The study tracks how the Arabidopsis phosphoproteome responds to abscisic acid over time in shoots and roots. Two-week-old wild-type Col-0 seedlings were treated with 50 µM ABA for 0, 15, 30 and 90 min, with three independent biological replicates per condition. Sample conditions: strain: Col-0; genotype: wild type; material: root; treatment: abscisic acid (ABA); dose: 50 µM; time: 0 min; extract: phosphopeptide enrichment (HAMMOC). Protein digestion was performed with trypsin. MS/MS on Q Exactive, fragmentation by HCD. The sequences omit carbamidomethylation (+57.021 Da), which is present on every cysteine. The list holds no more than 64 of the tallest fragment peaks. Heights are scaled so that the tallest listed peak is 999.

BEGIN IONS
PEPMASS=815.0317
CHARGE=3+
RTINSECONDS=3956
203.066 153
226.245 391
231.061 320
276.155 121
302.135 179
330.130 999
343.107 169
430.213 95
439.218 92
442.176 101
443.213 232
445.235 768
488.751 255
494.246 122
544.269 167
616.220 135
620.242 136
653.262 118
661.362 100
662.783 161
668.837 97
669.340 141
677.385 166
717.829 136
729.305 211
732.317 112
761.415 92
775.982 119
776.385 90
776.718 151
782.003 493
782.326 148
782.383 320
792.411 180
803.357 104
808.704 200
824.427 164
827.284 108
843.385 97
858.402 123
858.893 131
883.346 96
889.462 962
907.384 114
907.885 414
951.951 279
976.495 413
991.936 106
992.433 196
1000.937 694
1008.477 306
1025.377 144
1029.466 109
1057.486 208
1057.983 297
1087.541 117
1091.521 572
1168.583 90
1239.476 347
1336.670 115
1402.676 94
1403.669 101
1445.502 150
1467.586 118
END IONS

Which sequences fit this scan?
DDVLGEEGKT(ph)DIDSPDTTNTIK
Confidence: very high, 99%

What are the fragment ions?
677.39 y6; 792.41 y7; 889.46 y8; 445.24 y8++; 976.50 y9; 488.75 y9++; 1091.52 y10; 843.39 y15++; 1000.94 y18++; 1057.49 y19++; 231.06 b2; 330.13 b3; 443.21 b4; 1239.48 b11; 620.24 b11++; 1467.59 b13; 1402.68 y13-H3PO4; 951.95 y18-H3PO4++; 991.94 y18-H2O++; 992.43 y18-NH3++; 203.07 a2; 302.14 a3; 1057.98 y19++ isotope; 1403.67 y13-H3PO4 isotope

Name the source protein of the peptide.
Protein IQ-DOMAIN 32 (IQD32, Q9FXI5), residues 489 to 510 (not unique: other genes encoding it, 2).

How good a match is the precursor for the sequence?
With a calculated m/z of 815.0302, the error comes to +1.9 ppm.